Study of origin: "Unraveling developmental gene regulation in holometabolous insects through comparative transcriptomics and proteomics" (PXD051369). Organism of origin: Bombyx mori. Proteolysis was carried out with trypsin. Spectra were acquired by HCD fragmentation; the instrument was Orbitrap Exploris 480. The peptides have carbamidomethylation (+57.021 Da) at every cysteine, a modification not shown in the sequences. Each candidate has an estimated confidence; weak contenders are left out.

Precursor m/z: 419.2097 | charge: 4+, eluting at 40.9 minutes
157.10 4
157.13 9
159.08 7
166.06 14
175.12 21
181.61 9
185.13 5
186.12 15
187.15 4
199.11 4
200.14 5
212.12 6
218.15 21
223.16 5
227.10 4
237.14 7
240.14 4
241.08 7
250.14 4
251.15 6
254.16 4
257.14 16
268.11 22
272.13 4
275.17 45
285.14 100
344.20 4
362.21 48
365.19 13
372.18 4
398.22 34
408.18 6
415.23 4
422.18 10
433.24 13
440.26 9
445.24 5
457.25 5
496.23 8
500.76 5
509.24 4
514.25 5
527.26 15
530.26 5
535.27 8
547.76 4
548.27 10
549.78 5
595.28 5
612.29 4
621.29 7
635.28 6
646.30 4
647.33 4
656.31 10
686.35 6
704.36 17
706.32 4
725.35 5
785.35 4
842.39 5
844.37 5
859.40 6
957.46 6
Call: FHIEEEGKGVDASGAK
Assignment confidence: 0.99
Other candidates: none in contention
Modified residues: none
Formula: C72H112N20O26
Theoretical neutral mass: 1672.8057 Da
Intensity explained: 66%
Cleavages seen: 12 of 15
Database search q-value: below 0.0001
Precursor neutral mass: 1672.810 Da
Order not fixed by the main ion series: F1-H2, G7-K8, A15-K16
Fragment annotation:
157.10 4 int. GV
157.13 9 ?
159.08 7 int. AS
166.06 14 ?
175.12 21 ?
181.61 9 y4++
185.13 5 ?
186.12 15 int. GK
187.15 4 ?
199.11 4 ?
200.14 5 y2-H2O
212.12 6 ?
218.15 21 y2
223.16 5 int. HI-CO
227.10 4 ?
237.14 7 ?
240.14 4 ?
241.08 7 ?
250.14 4 ?
251.15 6 int. HI
254.16 4 ?
257.14 16 a2
268.11 22 ?
272.13 4 int. GVD
275.17 45 y3
285.14 100 b2
344.20 4 y4-H2O
362.21 48 y4
365.19 13 ?
372.18 4 ?
398.22 34 b3
408.18 6 ?
415.23 4 y5-H2O
422.18 10 ?
433.24 13 y5
440.26 9 ?
445.24 5 y10++
457.25 5 ?
496.23 8 ?
500.76 5 y11-H2O++
509.24 4 int. HIEE
514.25 5 b9++
527.26 15 b4
530.26 5 y6-H2O
535.27 8 ?
547.76 4 ?
548.27 10 y6
549.78 5 ?
595.28 5 ?
612.29 4 b11-H2O++
621.29 7 b11++
635.28 6 ?
646.30 4 ?
647.33 4 y7
656.31 10 b5
686.35 6 y8-H2O
704.36 17 y8
706.32 4 ?
725.35 5 ?
785.35 4 b6
842.39 5 ?
844.37 5 ?
859.40 6 ?
957.46 6 ?
Probably mixed in: VHQMPELCSR [z=3] - y1 175.12, b2 237.14, b3 365.19, y3 422.18, b4 496.23, y4 535.27